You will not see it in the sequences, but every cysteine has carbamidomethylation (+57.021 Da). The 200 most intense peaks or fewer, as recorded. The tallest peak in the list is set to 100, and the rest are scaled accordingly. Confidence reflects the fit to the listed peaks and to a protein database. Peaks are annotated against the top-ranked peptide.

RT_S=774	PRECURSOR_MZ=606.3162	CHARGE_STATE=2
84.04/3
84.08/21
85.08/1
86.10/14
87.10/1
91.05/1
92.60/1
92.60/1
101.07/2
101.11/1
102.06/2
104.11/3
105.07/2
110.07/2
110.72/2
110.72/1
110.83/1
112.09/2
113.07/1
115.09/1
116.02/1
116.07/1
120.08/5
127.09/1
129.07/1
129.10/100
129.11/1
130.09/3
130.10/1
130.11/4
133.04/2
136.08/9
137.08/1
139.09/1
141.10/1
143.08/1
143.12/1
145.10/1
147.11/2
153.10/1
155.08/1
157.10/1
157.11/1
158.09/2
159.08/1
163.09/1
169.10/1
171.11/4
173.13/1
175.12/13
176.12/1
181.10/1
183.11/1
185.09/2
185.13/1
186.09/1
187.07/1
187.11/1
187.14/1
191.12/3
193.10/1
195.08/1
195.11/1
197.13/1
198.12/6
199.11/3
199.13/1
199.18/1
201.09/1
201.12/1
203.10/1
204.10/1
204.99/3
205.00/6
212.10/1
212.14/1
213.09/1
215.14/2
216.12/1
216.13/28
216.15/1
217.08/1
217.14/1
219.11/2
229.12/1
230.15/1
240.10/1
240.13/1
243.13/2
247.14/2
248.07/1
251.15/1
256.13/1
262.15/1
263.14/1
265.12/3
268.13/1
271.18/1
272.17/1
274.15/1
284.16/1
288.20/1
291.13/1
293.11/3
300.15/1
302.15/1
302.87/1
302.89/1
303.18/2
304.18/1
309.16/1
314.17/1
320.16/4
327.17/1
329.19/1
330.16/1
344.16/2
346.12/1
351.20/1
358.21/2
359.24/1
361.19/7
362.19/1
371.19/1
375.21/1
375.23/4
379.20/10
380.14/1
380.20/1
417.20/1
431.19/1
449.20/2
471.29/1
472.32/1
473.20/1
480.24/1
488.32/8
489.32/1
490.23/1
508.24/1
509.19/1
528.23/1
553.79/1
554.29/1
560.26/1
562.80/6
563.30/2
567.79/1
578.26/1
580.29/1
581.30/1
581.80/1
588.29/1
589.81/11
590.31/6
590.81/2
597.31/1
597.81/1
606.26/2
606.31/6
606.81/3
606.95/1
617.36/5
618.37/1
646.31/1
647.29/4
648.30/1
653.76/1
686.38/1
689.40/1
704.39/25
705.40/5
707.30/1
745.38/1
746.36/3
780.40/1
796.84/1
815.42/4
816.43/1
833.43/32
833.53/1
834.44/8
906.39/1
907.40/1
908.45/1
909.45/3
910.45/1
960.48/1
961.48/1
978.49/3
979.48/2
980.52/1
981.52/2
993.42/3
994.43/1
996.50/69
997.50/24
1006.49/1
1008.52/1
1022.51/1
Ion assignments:
175.12 y1
288.20 y2
375.23 y3
488.32 y4
617.36 y5
704.39 y6
833.43 y7
996.50 y8
562.80 y9(2+)
216.13 b2
379.20 b3
508.24 b4
157.11 y1-H2O
158.09 y1-NH3
271.18 y2-NH3
358.21 y3-NH3
471.29 y4-NH3
686.38 y6-H2O
815.42 y7-H2O
978.49 y8-H2O
979.48 y8-NH3
553.79 y9-H2O(2+)
554.29 y9-NH3(2+)
198.12 b2-H2O
199.11 b2-NH3
361.19 b3-H2O
490.23 b4-H2O
351.20 a3
480.24 a4
597.31 precursor-H2O(2+)
606.31 precursor(2+)
173.13 internal LS-CO
183.11 internal LS-H2O
201.12 internal LS
215.14 internal EL-CO
217.08 internal ES
243.13 internal EL
265.12 internal YE-CO
293.11 internal YE
330.16 internal SEL
346.12 internal ESE
380.14 internal YES
417.20 internal SELS
509.19 internal YESE
84.04 Imm-E-H2O
84.08 Imm-K-NH3
86.10 Imm-L/I
101.11 Imm-K
102.06 Imm-E
112.09 Imm-R-NH3
129.11 Imm-R
136.08 Imm-Y
85.08 Imm-K-NH3 13C
87.10 Imm-L/I 13C
137.08 Imm-Y 13C
176.12 y1 13C
199.13 b2-H2O 13C
217.14 b2 13C
362.19 b3-H2O 13C
380.20 b3 13C
489.32 y4 13C
563.30 y9(2+) 13C
597.81 precursor-H2O(2+) 13C
618.37 y5 13C
705.40 y6 13C
816.43 y7-H2O 13C
834.44 y7 13C
997.50 y8 13C
Assignment: SKYESELSLR
Confidence in the match: firm, 99%
Next best: nothing close
PTMs: none | Formula: C52H86N14O19 | Monoisotopic mass: 1210.6194 Da | Precursor mass error: -1.3 ppm | Matched intensity: 57% | From protein: Keratin, type I cytoskeletal 40 (Krt40, Q6IFX3) | Species: Mus musculus | Neutral mass: 1210.618 Da

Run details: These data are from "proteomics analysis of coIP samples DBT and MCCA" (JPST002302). Sample from Mus musculus. Conditions of this sample: treatment: anti-MCCA antibody pull-down. Enzymatic digestion was performed using trypsin. The measurements used Q Exactive as the mass spectrometer and HCD for fragmentation.